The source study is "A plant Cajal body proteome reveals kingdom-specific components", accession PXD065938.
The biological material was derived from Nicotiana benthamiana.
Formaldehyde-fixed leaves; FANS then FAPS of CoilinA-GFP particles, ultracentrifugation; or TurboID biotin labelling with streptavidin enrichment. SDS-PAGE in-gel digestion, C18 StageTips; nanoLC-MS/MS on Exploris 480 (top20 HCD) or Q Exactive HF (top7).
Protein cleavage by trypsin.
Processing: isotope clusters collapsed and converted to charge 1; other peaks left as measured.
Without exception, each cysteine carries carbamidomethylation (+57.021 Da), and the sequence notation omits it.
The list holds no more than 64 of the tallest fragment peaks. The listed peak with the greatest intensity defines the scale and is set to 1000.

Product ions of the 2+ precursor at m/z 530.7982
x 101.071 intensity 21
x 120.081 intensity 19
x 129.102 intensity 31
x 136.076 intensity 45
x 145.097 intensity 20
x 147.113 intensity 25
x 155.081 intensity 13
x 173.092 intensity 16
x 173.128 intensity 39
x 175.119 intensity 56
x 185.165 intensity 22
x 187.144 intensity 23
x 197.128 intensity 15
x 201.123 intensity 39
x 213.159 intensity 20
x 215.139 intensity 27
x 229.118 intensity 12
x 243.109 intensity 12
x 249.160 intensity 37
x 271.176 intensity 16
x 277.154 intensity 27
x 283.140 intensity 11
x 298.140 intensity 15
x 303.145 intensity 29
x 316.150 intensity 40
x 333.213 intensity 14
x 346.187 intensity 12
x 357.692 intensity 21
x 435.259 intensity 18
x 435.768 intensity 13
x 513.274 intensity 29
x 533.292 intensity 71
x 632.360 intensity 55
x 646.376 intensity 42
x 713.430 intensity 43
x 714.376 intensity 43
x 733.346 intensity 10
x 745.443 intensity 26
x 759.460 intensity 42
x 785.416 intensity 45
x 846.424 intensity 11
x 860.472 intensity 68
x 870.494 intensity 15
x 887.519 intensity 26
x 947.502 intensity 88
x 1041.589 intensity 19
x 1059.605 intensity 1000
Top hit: LSDLVAESVK
ID confidence: almost certain, 99%
PTMs: none; Chemical formula: C46H81N11O17; Matched intensity: 22%; Bonds covered: 7 of 9; Source protein: Calvin cycle protein CP12-1, chloroplastic-like (LOC104232855, A0A1U7XBW3); Order not fixed by the main ion series: A6-E7, S8-V9
Fragment ions: [(147.11, "y1"), (333.21, "y3"), (533.29, "y5"), (632.36, "y6"), (745.44, "y7"), (860.47, "y8"), (947.50, "y9"), (201.12, "b2"), (316.15, "b3"), (129.10, "y1-18"), (298.14, "b3-18"), (173.13, "a2")]